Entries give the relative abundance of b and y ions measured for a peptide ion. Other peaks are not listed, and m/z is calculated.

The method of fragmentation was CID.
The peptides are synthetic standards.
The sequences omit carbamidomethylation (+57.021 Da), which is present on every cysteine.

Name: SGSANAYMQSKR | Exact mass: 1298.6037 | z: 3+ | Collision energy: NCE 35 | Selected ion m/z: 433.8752
# ProductMz	Abund	Ion
145.061	83	b2
232.093	33	b3
325.176	33	y5++
406.708	133	y6++
442.226	100	y7++
499.248	383	y8++
518.305	17	y4
534.766	300	y9++
578.282	999	y10++
606.793	266	y11++

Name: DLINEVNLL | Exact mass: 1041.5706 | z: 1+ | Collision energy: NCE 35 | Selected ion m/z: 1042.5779
# ProductMz	Abund	Ion
585.288	40	b5
684.356	110	b6
701.383	50	y6
798.399	110	b7
814.467	20	y7
911.483	999	b8
927.551	10	y8

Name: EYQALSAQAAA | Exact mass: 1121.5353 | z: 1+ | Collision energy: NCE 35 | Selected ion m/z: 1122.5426
# ProductMz	Abund	Ion
518.257	20	y6
605.293	50	b5
631.341	20	y7
692.325	40	b6
763.362	120	b7
830.437	20	y9
891.421	170	b8
962.458	769	b9
1033.495	999	b10

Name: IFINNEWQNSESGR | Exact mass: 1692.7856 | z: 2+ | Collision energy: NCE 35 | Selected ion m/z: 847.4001
# ProductMz	Abund	Ion
261.160	130	b2
319.172	370	y3
374.244	70	b3
448.215	180	y4
482.218	20	y8++
488.287	80	b4
535.247	350	y5
546.739	20	y9++
602.330	150	b5
603.760	60	y10++
649.290	779	y6
660.782	80	y11++
717.324	639	y12++
731.372	200	b6
777.349	679	y7
790.858	100	y13++
917.452	130	b7
963.428	999	y8
1045.510	190	b8
1092.470	260	y9
1159.553	120	b9
1206.513	310	y10
1246.585	80	b10
1320.556	390	y11
1375.628	190	b11
1433.640	100	y12
1462.660	40	b12
1519.681	40	b13

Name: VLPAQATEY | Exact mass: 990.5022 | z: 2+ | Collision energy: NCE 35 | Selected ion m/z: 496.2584
# ProductMz	Abund	Ion
182.081	450	y1
213.160	100	b2
310.213	430	b3
311.124	60	y2
381.250	20	b4
483.209	20	y4
509.308	10	b5
580.345	20	b6
682.304	999	y6
779.357	170	y7
810.436	699	b8